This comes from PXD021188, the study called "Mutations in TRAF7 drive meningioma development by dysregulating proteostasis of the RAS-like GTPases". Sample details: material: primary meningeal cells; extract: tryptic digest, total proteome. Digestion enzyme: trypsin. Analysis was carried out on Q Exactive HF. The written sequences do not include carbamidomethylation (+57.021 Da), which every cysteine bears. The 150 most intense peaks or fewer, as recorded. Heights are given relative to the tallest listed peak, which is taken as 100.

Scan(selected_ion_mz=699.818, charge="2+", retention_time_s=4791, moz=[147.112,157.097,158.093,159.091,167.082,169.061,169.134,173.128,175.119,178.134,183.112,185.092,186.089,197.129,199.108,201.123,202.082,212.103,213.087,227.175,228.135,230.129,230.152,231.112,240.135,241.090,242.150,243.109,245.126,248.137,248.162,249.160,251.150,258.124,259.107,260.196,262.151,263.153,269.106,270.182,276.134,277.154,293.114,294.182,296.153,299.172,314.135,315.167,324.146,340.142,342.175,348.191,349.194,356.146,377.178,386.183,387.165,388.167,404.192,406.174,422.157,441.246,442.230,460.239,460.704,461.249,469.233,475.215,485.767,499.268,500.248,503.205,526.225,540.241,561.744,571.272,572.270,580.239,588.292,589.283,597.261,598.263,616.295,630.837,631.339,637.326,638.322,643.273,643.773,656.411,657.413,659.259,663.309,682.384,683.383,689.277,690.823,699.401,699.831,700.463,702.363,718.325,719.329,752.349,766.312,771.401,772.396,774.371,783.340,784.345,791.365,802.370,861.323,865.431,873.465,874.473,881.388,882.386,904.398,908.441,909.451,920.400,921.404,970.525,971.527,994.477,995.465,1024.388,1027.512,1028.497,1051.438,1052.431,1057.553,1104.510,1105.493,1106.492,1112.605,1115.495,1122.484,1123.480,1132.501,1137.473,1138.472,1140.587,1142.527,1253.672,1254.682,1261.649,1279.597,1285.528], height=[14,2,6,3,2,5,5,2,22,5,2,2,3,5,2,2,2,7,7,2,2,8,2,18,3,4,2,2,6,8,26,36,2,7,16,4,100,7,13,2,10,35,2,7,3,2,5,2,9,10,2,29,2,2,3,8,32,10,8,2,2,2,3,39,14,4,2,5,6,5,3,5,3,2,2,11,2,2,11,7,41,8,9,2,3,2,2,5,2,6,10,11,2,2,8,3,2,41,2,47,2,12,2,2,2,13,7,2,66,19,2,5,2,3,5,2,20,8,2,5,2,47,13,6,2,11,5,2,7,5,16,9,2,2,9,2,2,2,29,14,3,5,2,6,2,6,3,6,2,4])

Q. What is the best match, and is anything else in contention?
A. IYAMHWGYDSR
Match confidence: 0.99
Also possible: none

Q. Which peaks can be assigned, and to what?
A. 158.09: y1-17, 159.09: W immonium, 175.12: y1, 245.13: y2-17, 249.16: a2, 262.15: y2, 263.15: y2 13C, 269.11: int. MH, 277.15: b2, 296.15: int. HW-28, 324.15: int. HW, 340.14: int. AMH, 348.19: b3, 349.19: b3 13C, 377.18: y3, 460.70: y7^2, 503.21: int. YAMH, 526.23: y8^2, 540.24: y4, 561.74: y9^2, 580.24: y5-17, 588.29: a5, 597.26: y5, 598.26: y5 13C, 616.30: b5, 643.27: y10^2, 643.77: y10^2 13C, 766.31: y6-17, 774.37: a6, 783.34: y6, 784.35: y6 13C, 802.37: b6, 920.40: y7, 921.40: y7 13C, 1051.44: y8, 1122.48: y9, 1123.48: y9 13C, 1137.47: b9, 1138.47: b9 13C

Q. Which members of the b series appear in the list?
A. b2, b3, b5, b6 and b9.

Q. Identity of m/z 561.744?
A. m/z 561.744 represents y9^2, namely the last 9 residues (AMHWGYDSR), charge 2+.